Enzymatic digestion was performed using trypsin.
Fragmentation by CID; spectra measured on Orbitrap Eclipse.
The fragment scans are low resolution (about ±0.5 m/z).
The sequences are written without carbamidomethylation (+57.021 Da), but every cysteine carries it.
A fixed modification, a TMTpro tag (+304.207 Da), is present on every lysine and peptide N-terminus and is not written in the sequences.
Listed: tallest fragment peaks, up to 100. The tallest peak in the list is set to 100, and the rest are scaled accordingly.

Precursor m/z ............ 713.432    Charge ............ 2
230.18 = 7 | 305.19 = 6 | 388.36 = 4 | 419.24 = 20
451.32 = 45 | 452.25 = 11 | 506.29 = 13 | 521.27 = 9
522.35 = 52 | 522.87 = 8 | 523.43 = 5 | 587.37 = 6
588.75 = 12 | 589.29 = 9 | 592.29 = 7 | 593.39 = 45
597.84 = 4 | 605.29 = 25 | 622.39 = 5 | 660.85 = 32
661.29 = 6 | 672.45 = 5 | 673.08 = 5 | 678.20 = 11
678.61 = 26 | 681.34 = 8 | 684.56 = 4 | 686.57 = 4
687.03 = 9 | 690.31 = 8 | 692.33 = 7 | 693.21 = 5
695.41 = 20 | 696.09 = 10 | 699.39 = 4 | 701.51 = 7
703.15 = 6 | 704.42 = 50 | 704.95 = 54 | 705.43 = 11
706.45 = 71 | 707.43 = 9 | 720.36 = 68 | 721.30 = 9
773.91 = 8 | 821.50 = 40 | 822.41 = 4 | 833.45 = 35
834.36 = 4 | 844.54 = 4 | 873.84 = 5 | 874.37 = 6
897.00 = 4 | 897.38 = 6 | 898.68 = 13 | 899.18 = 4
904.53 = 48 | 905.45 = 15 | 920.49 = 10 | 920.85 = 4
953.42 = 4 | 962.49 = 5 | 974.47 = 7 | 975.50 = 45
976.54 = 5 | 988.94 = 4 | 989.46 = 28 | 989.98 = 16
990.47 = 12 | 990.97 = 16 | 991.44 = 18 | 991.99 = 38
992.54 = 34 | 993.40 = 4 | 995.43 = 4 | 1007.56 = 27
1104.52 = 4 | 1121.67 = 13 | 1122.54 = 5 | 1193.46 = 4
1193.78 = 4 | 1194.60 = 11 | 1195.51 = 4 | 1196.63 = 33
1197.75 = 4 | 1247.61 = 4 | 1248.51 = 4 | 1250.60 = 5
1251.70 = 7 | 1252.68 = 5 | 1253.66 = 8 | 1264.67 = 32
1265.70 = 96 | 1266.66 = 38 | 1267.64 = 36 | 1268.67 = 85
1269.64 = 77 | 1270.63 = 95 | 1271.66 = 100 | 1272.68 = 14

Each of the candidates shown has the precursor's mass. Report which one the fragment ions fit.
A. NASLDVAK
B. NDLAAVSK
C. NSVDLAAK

Answer: C

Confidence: firm, 99%
Identified fragments: b1 (419.24) | y1 (451.32) | y1 iso1 (452.25) | b2 (506.29) | y2 (522.35) | b3-H2O (587.37) | y3 (593.39) | b3 (605.29) | a4 (692.33) | precursor-H2O^2 (704.42) | y4 (706.45) | y4 iso1 (707.43) | b4 (720.36) | b4 iso1 (721.30) | y5 (821.50) | y5 iso1 (822.41) | b5 (833.45) | b5 iso1 (834.36) | b6 (904.53) | b6 iso1 (905.45) | y6 (920.49) | b7 (975.50) | b7 iso1 (976.54) | y7 (1007.56)